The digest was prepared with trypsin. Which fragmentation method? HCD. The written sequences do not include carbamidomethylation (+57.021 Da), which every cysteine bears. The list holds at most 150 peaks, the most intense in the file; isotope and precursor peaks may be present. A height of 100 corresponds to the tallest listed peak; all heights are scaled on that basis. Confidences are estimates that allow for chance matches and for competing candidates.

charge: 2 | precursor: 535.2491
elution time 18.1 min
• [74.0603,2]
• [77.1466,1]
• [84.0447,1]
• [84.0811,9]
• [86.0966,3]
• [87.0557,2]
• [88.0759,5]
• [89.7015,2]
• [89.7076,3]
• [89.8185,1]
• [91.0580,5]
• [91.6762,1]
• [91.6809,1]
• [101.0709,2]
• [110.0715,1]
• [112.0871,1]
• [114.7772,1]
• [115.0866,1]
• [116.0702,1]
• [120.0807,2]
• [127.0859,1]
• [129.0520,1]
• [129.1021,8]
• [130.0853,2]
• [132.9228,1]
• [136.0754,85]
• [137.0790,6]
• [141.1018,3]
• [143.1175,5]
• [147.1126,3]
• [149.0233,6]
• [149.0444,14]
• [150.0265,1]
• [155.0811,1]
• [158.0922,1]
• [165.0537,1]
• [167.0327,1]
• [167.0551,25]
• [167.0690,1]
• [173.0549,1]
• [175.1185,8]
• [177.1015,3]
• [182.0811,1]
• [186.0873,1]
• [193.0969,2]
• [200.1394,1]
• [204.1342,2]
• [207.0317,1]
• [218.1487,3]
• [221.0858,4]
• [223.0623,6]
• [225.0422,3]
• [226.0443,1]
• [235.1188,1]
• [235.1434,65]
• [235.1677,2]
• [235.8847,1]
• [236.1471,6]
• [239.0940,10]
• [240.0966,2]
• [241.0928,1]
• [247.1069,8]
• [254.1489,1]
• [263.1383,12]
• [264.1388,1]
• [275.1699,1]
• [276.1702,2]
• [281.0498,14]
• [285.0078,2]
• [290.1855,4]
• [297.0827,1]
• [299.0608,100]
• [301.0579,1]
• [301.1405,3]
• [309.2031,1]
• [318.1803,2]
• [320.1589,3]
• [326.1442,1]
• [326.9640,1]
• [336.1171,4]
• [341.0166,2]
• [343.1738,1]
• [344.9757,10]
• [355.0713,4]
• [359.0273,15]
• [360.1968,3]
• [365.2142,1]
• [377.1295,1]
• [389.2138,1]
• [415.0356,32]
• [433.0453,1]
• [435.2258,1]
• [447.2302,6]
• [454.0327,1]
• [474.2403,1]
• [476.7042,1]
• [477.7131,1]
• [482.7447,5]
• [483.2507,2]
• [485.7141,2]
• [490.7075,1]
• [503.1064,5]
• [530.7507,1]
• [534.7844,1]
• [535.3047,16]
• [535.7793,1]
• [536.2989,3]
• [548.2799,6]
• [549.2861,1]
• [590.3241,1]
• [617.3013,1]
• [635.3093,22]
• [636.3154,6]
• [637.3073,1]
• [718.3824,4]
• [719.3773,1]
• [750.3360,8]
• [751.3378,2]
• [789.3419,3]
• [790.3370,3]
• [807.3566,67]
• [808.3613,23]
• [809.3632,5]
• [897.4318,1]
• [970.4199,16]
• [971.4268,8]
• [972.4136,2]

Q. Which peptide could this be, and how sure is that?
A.
1. VYGDSTSGQR (0.99)

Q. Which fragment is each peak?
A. immonium T = 74.0603; immonium Q-NH3 = 84.0447; immonium Q = 101.0709; immonium R-NH3 = 112.0871; immonium Y = 136.0754; immonium Y isotope = 137.0790; y1-NH3 = 158.0922; int GD = 173.0549; y1 = 175.1185; int GQ = 186.0873; a2 = 235.1434; a2 isotope = 236.1471; b2 = 263.1383; b2 isotope = 264.1388; b3 = 320.1589; int YGD = 336.1171; y3-NH3 = 343.1738; y3 = 360.1968; y4 = 447.2302; y9-H2O^2 = 476.7042; y9^2 = 485.7141; y5 = 548.2799; y5 isotope = 549.2861; y6-H2O = 617.3013; y6 = 635.3093; y6 isotope = 636.3154; y7 = 750.3360; y7 isotope = 751.3378; y8-H2O = 789.3419; y8 = 807.3566; y8 isotope = 808.3613; y8 2nd isotope = 809.3632; y9 = 970.4199; y9 isotope = 971.4268

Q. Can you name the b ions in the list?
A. b2 and b3.

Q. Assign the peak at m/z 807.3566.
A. m/z 807.3566 corresponds to y8, i.e. the last 8 residues (GDSTSGQR), charge 1+.

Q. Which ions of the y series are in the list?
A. y1, y3, y4, y5, y6, y7, y8 and y9.